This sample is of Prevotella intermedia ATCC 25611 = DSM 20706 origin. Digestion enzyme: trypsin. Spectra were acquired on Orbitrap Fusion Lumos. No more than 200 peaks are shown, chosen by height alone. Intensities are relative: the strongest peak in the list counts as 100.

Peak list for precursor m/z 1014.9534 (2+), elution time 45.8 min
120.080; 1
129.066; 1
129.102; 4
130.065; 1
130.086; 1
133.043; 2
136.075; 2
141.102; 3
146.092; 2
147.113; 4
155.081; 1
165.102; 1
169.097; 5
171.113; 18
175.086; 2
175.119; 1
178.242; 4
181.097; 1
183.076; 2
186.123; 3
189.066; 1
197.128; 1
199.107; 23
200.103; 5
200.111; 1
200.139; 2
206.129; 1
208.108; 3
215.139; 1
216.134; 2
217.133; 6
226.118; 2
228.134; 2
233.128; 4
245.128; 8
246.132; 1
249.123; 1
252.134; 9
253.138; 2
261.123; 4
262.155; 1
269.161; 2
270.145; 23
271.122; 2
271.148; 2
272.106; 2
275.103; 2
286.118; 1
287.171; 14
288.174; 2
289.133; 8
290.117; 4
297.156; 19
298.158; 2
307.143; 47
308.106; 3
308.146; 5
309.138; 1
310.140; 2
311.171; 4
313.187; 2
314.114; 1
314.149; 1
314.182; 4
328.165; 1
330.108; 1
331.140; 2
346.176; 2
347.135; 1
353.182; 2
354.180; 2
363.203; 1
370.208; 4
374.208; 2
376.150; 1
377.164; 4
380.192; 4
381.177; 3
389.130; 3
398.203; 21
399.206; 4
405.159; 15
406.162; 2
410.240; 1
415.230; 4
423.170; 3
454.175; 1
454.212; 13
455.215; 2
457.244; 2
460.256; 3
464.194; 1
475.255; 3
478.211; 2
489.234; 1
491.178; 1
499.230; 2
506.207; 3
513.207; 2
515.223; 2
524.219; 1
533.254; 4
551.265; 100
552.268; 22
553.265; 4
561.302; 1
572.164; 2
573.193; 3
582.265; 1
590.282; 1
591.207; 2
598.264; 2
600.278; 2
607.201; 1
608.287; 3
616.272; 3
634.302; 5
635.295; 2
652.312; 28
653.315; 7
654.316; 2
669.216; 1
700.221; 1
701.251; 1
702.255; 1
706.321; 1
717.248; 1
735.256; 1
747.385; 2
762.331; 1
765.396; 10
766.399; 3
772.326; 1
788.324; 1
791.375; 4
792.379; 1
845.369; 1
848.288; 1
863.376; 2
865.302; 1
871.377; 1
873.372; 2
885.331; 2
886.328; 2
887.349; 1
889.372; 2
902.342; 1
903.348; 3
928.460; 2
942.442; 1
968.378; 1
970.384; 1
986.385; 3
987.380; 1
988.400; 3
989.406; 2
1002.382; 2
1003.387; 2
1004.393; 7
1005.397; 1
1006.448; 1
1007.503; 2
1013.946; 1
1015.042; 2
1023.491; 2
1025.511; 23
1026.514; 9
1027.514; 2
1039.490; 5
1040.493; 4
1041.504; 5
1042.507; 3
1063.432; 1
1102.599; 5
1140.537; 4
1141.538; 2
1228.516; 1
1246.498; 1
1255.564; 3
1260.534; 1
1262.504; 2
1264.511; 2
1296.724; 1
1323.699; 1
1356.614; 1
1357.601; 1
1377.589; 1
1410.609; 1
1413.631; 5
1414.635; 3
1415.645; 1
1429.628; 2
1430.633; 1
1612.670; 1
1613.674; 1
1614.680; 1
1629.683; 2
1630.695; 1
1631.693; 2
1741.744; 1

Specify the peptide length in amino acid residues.
Its length is 17 residues.

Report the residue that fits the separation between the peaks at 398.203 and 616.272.
The gap is 218.069, which matches tryptophan (W) with dioxidation, residue mass 218.069.

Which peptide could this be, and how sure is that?
TPAQW(diox)GTDDPYLTPFC(cam)K [strong, 90%]

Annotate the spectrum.
y4 at 551.265, y2 at 307.143, y5 at 652.312, b3 at 270.145, b2 at 199.107, y8 at 1025.511, y4 iso1 at 552.268, b4 at 398.203, internal-PAQ at 297.156, a2 at 171.113, internal-PFC(cam) at 405.159, y3 at 454.212, y6 at 765.396, b3-18 at 252.134, y8 iso1 at 1026.514, y2-18 at 289.133, internal-PF at 245.128, y5 iso1 at 653.315, b9 at 1004.393, internal-PF-28 at 217.133, internal-PA at 169.097, y12 at 1413.631, y2 iso1 at 308.146, internal-AQ at 200.103, y5-18 at 634.302, a4 at 370.208, internal-PY-28 at 233.128, y2-17 at 290.117, y9 at 1140.537, b4-18 at 380.192, internal-PY at 261.123, y1 at 147.113, b4 iso1 at 399.206, y1-18 at 129.102, y4-18 at 533.254, internal-PA-28 at 141.102, internal-FC(cam) at 308.106, y6 iso1 at 766.399, y12 iso1 at 1414.635, y10 at 1255.564, internal-TPFC(cam) at 506.207, internal-PYLT at 475.255, b9-18 at 986.385, b5 at 616.272, internal-GTDD at 389.130, b4-17 at 381.177, y8-18 at 1007.503, b3 iso1 at 271.148, internal-PAQ iso1 at 298.158, C(cam) immonium at 133.043, y5 iso2 at 654.316, internal-PYL at 374.208, y9 iso1 at 1141.538, internal-PFC(cam) iso1 at 406.162, y13 at 1631.693, b5-18 at 598.264, b11 at 1264.511, y3 iso1 at 455.215, internal-TPF at 346.176, y8 iso2 at 1027.514, b8 at 889.372, internal-PAQW(diox) at 515.223, Y immonium at 136.075, b3-18 iso1 at 253.138, y7 at 928.460, y6-18 at 747.385, y14-18 at 1741.744, b9-18 iso1 at 987.380, y1-17 at 130.086, b2-18 at 181.097, b2 iso1 at 200.111, F immonium at 120.080, b9 iso1 at 1005.397, b12 at 1377.589, precursor-17^2+ at 1006.448, internal-LT-18 at 197.128, internal-DDPY at 491.178, b11-18 at 1246.498, y11 at 1356.614, y14-18^2+ at 871.377, internal-QW(diox) at 347.135, internal-DPYL at 489.234, y12 iso2 at 1415.645, internal-TPF-18 at 328.165, internal-DPY at 376.150, internal-LT at 215.139, internal-PF iso1 at 246.132

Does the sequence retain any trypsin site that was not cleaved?
Missed cleavages: none.

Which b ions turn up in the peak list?
b2, b3, b4, b5, b8, b9, b11 and b12.